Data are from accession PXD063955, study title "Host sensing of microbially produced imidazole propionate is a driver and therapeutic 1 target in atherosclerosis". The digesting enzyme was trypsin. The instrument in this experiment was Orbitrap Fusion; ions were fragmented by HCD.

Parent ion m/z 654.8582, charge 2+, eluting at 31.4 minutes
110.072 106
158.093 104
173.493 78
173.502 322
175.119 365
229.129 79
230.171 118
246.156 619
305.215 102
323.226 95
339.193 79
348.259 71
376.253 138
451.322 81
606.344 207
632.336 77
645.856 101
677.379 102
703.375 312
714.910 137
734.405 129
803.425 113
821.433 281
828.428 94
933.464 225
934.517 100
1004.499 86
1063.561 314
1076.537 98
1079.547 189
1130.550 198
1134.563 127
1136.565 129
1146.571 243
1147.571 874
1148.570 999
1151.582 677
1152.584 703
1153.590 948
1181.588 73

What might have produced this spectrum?
1) (tmtpro)-ATEAGSLEAR, probability 0.99

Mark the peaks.
| m/z | ion |
|---|---|
| 158.093 | y1-NH3 |
| 175.119 | y1 |
| 229.129 | y2-NH3 |
| 246.156 | y2 |
| 305.215 | whole tag |
| 348.259 | a1 |
| 376.253 | b1 |
| 606.344 | b3 |
| 632.336 | y6 |
| 645.856 | precursor-H2O++ |
| 677.379 | b4 |
| 703.375 | y7 |
| 734.405 | b5 |
| 803.425 | b6-H2O |
| 821.433 | b6 |
| 933.464 | y9 |
| 934.517 | b7 |
| 1063.561 | b8 |

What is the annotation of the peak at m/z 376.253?
The ion observed at m/z 376.253 is b1. It represents the first residue (A), charge 1+.

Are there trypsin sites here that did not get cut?
None.

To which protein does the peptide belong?
Rho guanine nucleotide exchange factor 2 (Arhgef2, Q60875), residues 828 to 837.

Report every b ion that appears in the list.
b1, b3, b4, b5, b6, b7 and b8.